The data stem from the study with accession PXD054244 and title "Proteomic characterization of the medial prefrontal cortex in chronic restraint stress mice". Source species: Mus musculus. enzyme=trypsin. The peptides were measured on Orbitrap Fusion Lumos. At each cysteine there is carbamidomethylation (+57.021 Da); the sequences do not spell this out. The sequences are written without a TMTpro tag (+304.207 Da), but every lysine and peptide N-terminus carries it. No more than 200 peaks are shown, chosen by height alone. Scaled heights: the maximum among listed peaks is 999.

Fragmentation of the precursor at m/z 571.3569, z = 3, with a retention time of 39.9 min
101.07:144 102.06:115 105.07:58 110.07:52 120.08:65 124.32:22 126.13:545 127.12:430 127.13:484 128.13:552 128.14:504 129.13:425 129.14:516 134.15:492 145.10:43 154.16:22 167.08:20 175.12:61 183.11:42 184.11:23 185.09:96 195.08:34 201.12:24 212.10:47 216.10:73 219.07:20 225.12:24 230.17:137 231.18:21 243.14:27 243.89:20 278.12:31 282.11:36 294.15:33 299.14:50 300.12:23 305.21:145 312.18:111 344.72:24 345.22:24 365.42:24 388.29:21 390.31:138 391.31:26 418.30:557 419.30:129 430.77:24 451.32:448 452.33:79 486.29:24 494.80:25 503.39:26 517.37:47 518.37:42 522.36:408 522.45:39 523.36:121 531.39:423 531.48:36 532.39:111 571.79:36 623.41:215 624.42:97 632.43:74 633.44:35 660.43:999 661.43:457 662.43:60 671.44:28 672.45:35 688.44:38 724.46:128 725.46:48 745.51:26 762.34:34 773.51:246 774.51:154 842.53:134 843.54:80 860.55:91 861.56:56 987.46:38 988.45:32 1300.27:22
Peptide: IIELSQTTAK (confidence 99%)
Modified residues: only the fixed ones | Formula: C64[13C]14H136N14[15N]4O23 | Monoisotopic mass: 1711.0377 Da | Precursor mass error: +6.5 ppm | Intensity explained: 85% | Source protein: Neural cell adhesion molecule 2 (Ncam2, O35136) | Residues: 504-513 | Taxon: Mus musculus | Neutral mass: 1711.049 Da
Fragment assignments:
451.32 → y1
522.36 → y2
623.41 → y3
724.46 → y4
418.30 → b1
531.39 → b2
660.43 → b3
773.51 → b4
860.55 → b5
842.53 → b5-H2O
390.31 → a1
503.39 → a2
632.43 → a3
183.11 → int LS-H2O
201.12 → int LS
216.10 → int SQ
225.12 → int IE-H2O
243.14 → int IE
101.07 → Imm-Q
102.06 → Imm-E
305.21 → whole tag
126.13 → reporter
127.12 → reporter
127.13 → reporter
128.13 → reporter
128.14 → reporter
129.13 → reporter
129.14 → reporter
134.15 → reporter
391.31 → a1 13C
419.30 → b1 13C
452.33 → y1 13C
523.36 → y2 13C
532.39 → b2 13C
633.44 → a3 13C
661.43 → b3 13C
662.43 → b3 13C2
725.46 → y4 13C
774.51 → b4 13C
843.54 → b5-H2O 13C
861.56 → b5 13C